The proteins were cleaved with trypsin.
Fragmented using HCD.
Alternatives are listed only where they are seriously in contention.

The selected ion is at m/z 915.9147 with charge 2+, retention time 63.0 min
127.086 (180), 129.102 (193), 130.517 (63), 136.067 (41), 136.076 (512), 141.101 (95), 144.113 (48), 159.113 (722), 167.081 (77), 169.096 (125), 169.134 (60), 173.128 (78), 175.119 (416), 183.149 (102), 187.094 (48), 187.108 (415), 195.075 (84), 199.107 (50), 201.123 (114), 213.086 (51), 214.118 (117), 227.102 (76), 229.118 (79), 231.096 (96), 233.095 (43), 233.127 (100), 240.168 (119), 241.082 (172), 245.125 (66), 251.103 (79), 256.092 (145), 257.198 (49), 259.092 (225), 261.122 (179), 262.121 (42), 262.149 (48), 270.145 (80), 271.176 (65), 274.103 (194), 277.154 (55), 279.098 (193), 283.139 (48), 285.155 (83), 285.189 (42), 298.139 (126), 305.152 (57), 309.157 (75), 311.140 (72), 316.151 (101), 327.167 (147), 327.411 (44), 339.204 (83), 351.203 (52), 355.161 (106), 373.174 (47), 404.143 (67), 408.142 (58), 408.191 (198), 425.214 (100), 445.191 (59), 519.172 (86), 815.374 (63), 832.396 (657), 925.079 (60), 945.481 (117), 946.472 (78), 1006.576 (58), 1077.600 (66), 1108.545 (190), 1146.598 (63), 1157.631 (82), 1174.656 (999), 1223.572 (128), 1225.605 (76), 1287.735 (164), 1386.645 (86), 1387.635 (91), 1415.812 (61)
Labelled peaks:
m/z 159.113: a2
m/z 832.396: y6
m/z 136.076: Y immonium
m/z 175.119: y1
m/z 187.108: b2
m/z 408.191: y3-NH3
m/z 1108.545: y8
m/z 1223.572: y9
m/z 298.139: b3-H2O
m/z 169.096: b2-H2O
m/z 945.481: y7
m/z 316.151: b3
m/z 425.214: y3
m/z 1386.645: y10
m/z 245.125: y2-NH3
m/z 815.374: y6-NH3
m/z 445.191: b4
m/z 408.142: internal EYD
m/z 262.149: y2
Best hit: SVEEYDYLPYFYSR
Estimated confidence: secure, 99%
Also possible: nothing close
Theoretical neutral mass: 1829.8148 Da; Bonds covered: 10 of 13